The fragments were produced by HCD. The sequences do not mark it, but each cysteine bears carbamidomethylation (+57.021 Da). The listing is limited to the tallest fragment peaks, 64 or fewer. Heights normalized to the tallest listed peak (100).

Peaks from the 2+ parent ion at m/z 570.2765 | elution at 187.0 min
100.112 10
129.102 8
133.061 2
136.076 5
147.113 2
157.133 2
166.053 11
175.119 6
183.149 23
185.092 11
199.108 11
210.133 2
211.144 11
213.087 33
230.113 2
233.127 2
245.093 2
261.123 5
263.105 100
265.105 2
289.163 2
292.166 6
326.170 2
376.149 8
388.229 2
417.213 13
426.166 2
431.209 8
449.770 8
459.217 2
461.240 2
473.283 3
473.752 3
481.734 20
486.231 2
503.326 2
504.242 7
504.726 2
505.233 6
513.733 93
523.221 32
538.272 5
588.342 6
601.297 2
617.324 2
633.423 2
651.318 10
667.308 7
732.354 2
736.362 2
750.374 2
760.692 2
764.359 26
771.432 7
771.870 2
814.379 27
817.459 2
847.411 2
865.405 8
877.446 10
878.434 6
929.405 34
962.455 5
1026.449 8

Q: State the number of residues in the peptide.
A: A total of 9 residues.

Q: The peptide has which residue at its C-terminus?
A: Methionine [M].

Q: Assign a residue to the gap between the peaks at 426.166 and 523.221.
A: The peaks are 97.055 apart, matching proline (P) with residue mass 97.053.

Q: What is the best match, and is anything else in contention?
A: LPDYKPYPM[+15.9949] (confidence 0.99)

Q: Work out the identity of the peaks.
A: y(2) = 263.11, y(8)++ = 513.73, y(7) = 929.41, internal-PD = 213.09, y(4) = 523.22, y(6) = 814.38, internal-PDYKPY = 764.36, a(2) = 183.15, y(8)-CH4SO++ = 481.73, y(2)-CH4SO = 199.11, internal-PD-CO = 185.09, b(2) = 211.14, y(1) = 166.05, b(7) = 877.45, y(5) = 651.32, internal-PDY = 376.15, y(8) = 1026.45, y(7)-CH4SO = 865.41, internal-PDYK = 504.24, internal-YK = 292.17, Y immonium = 136.08, y(8)-CH4SO = 962.46, internal-PY = 261.12, p-CH4SO++ = 538.27, y(3) = 426.17, internal-PDYKP = 601.30, b(3) = 326.17, b(5) = 617.32, y(8)-H2O++ = 504.73, internal-PY-CO = 233.13, y(2)-H2O = 245.09

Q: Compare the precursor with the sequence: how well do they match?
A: Error +1.4 ppm vs. calculated m/z 570.2757.